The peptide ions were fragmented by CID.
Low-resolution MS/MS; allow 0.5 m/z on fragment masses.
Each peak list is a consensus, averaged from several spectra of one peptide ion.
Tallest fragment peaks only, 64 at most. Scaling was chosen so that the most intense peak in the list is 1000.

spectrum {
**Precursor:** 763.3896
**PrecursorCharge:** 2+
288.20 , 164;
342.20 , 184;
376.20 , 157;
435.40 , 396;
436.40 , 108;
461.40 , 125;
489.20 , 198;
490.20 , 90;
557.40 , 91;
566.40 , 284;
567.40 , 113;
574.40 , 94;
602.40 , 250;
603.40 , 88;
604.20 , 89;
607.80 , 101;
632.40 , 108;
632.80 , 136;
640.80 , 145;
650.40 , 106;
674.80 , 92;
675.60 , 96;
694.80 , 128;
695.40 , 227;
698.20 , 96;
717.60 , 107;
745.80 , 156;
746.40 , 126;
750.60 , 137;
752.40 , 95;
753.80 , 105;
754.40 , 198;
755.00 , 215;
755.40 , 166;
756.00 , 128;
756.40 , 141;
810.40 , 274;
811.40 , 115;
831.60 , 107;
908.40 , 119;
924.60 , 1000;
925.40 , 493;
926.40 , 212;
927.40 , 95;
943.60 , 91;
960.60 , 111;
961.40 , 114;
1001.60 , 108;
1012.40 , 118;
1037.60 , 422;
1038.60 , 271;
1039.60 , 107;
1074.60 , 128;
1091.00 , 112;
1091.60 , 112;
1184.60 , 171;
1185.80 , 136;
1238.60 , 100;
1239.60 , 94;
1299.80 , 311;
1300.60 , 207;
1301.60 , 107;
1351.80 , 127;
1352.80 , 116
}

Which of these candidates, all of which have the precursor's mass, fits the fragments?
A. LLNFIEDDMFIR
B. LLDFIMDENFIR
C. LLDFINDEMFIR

Option: C; peptide: LLDFINDEMFIR.

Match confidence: 0.99
Fragment assignments: {"288.20": "y2", "342.20": "b3", "435.40": "y3", "436.40": "y3 13C", "461.40": "a4", "489.20": "b4", "566.40": "y4", "567.40": "y4 13C", "574.40": "a5", "602.40": "b5", "603.40": "b5 13C", "650.40": "y10²⁺", "695.40": "y5", "754.40": "precursor-H2O²⁺", "810.40": "y6", "811.40": "y6 13C", "831.60": "b7", "924.60": "y7", "925.40": "y7 13C", "960.60": "b8", "1037.60": "y8", "1038.60": "y8 13C", "1074.60": "b9-NH3", "1091.60": "b9", "1184.60": "y9", "1238.60": "b10", "1239.60": "b10 13C", "1299.80": "y10", "1351.80": "b11", "1352.80": "b11 13C"}